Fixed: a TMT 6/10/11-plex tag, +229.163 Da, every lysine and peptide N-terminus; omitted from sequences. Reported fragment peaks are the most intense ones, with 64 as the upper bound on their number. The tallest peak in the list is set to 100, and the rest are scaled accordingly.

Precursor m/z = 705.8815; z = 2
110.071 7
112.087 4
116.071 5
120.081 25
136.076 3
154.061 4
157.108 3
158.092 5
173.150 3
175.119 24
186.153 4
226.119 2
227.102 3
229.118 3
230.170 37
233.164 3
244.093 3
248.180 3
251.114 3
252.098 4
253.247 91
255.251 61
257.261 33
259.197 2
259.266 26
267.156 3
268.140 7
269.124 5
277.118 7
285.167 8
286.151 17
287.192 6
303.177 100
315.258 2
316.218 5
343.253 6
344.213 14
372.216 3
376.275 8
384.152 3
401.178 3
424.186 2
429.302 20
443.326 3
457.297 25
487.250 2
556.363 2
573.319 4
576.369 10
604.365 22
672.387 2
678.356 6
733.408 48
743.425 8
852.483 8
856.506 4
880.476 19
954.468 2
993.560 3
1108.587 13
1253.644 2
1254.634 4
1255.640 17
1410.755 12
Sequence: GGLFEFLDQR
Posterior probability: 99%
Chemical formula: C62[13C]4H100N15[15N]O18 | Intensity explained: 57% | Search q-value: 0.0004 | Observed mass: 1409.748 Da | Stretches of unproven order: none
Fragment assignments:
110.071 7 unassigned
112.087 4 imm(R-NH3)
116.071 5 unassigned
120.081 25 imm(F)
136.076 3 unassigned
154.061 4 unassigned
157.108 3 y1-H2O+
158.092 5 y1-NH3+
173.150 3 unassigned
175.119 24 y1+
186.153 4 unassigned
226.119 2 unassigned
227.102 3 unassigned
229.118 3 internal LD
230.170 37 tag ion
233.164 3 unassigned
244.093 3 internal DQ
248.180 3 unassigned
251.114 3 unassigned
252.098 4 unassigned
253.247 91 unassigned
255.251 61 unassigned
257.261 33 unassigned
259.197 2 a1+
259.266 26 unassigned
267.156 3 unassigned
268.140 7 unassigned
269.124 5 unassigned
277.118 7 internal FE
285.167 8 y2-H2O+
286.151 17 y2-NH3+
287.192 6 b1+
303.177 100 y2+
315.258 2 unassigned
316.218 5 a2+
343.253 6 unassigned
344.213 14 b2+
372.216 3 unassigned
376.275 8 unassigned
384.152 3 unassigned
401.178 3 y3-NH3+
424.186 2 internal FEF
429.302 20 a3+
443.326 3 unassigned
457.297 25 b3+
487.250 2 unassigned
556.363 2 unassigned
573.319 4 unassigned
576.369 10 a4+
604.365 22 b4+
672.387 2 unassigned
678.356 6 y5+
733.408 48 b5+
743.425 8 unassigned
852.483 8 a6+
856.506 4 unassigned
880.476 19 b6+
954.468 2 y7+
993.560 3 b7+
1108.587 13 b8+
1253.644 2 unassigned
1254.634 4 unassigned
1255.640 17 unassigned
1410.755 12 parent+

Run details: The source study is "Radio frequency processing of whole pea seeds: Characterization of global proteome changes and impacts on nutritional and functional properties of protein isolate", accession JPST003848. Source organism: Lathyrus oleraceus subsp. oleraceus. Cleavage enzyme: trypsin. Source instrument: Q Exactive.